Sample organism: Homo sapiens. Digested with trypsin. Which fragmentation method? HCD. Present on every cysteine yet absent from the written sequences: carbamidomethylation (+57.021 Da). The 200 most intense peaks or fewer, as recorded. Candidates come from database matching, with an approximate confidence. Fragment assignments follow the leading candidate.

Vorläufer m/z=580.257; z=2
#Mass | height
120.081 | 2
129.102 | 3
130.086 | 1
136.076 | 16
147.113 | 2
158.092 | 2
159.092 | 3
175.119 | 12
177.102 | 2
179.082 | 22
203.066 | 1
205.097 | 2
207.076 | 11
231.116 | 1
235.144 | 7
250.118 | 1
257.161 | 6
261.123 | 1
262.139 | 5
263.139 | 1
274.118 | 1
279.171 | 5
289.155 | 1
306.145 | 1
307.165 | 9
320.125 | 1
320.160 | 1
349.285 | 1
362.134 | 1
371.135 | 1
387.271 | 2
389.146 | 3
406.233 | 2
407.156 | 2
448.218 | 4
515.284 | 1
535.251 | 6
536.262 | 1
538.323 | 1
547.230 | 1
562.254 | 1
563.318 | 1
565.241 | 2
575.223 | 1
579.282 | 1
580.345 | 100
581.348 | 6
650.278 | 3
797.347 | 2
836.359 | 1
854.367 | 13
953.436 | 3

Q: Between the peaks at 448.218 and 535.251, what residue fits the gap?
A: The residue mass of serine (S) is 87.032, which matches the gap of 87.033.

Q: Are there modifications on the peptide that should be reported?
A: Yes, the peptide bears carbamylation on the N-terminus.

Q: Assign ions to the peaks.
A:
m/z 147.113: y1
m/z 262.139: y2
m/z 448.218: y3
m/z 535.251: y4
m/z 650.278: y5
m/z 797.347: y6
m/z 854.367: y7
m/z 953.436: y8
m/z 207.076: b1
m/z 306.145: b2
m/z 129.102: y1-H2O
m/z 130.086: y1-NH3
m/z 836.359: y7-H2O
m/z 179.082: a1
m/z 177.102: int GF-CO
m/z 203.066: int DS
m/z 205.097: int GF
m/z 274.118: int SW
m/z 320.125: int GFD
m/z 371.135: int DSW-H2O
m/z 389.146: int DSW
m/z 407.156: int GFDS
m/z 120.081: imm F
m/z 136.076: imm Y
m/z 159.092: imm W

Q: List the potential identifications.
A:
- [Carbamyl]-YVGFDSWDK (0.99)

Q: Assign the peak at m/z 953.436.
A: Peak at m/z 953.436, assigned y8: the last 8 residues (VGFDSWDK), charge 1+.